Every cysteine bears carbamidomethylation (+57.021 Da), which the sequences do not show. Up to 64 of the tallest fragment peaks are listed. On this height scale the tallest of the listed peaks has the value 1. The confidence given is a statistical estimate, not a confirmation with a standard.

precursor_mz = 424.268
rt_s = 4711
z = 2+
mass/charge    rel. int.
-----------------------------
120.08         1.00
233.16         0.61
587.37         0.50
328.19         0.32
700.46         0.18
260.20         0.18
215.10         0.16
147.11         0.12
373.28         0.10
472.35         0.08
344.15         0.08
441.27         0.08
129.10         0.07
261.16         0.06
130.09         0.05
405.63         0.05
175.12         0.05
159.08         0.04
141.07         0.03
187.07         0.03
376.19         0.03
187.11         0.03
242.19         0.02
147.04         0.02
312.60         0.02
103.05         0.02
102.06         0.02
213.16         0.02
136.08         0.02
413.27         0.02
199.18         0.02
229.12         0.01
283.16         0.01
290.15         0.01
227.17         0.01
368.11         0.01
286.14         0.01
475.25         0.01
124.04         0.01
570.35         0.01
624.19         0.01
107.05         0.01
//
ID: FIDVLLK - 0.99
PTMs: none
Molecular formula: C42H70N8O10
Theoretical neutral mass: 846.5215 Da
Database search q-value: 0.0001
Measured neutral mass: 846.521 Da
Order not fixed by the main ion series: none
Interpreted peaks:
120.08 → imm F
233.16 → a2
587.37 → y5
328.19 → int(IDV)
700.46 → y6
260.20 → y2
215.10 → int(DV)
147.11 → y1
373.28 → y3
472.35 → y4
441.27 → int(IDVL)
129.10 → y1-H2O
261.16 → b2
130.09 → y1-NH3
376.19 → b3
187.11 → int(DV-CO)
242.19 → y2-H2O
213.16 → int(VL)
199.18 → int(LL-CO)
229.12 → int(ID)
227.17 → int(LL)
475.25 → b4
570.35 → y5-NH3

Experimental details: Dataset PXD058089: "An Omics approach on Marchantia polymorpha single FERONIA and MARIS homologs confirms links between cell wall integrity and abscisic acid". The sample material stems from Marchantia polymorpha. Experimental condition: run type: fraction series; material: thallus with rhizoids; pooled conditions: Tak-1, Tak-2, Mpfer-1, Mpmri-1; extract: strong cation exchange fractionation; fraction: SCX fraction 8. Cleavage enzyme: trypsin. Precursors were fragmented using HCD; instrument: Q Exactive Plus.